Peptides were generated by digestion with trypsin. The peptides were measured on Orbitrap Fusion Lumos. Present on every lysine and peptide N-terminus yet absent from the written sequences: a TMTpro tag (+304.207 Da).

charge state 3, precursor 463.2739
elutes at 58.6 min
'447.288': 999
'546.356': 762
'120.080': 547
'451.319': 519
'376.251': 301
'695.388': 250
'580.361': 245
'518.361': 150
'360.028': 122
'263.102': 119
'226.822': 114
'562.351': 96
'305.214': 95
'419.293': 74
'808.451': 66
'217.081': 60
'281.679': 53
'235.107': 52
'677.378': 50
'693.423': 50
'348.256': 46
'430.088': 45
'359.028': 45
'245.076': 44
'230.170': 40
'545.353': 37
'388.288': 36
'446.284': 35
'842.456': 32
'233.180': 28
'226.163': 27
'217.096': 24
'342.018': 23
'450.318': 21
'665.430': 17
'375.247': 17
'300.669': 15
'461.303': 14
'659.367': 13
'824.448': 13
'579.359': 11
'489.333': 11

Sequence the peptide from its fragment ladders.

The 3+ precursor at m/z 463.2739 corresponds to a neutral mass of 1386.800 Da.

y ladder as read from the C-terminus, with water plus a proton (19.018) as the base:
y1 451.319: +432.301 = K(+304.21)
y2 580.361: +129.042 = E
y3 695.388: +115.027 = D
y4 842.456: +147.068 = F
From: last y ion; to: whole peptide (MH+); difference: 545.35 = a gap consistent with L/I + Q, after taking off the terminal +304.21

Take a proton (1.007) as the start and read the b series from the N-terminus:
b1 376.251: +375.244 = A with the terminal +304.21
b2 447.288: +71.037 = A
b3 546.356: +99.068 = V
b4 693.423: +147.067 = F
b5 808.451: +115.028 = D
MH+ minus water minus the last b ion: 561.35 = a gap consistent with E + K(+304.21)

Calculated mass 1386.800 Da; matched peptide AAVFDEK.

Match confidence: 0.99
Fragment matches:
y1: 451.319
y1^2+: 226.163
y2: 580.361
y3: 695.388
y4: 842.456
b1: 376.251
b2: 447.288
b3: 546.356
b4: 693.423
b5: 808.451
y2-H2O: 562.351
y2-H2O^2+: 281.679
y3-H2O: 677.378
y4-H2O: 824.448
a1: 348.256
a2: 419.293
a3: 518.361
a4: 665.430
internal DE-CO: 217.081
internal FD-CO: 235.107
internal DE: 245.076
internal FD: 263.102
F immonium: 120.080
whole tag: 305.214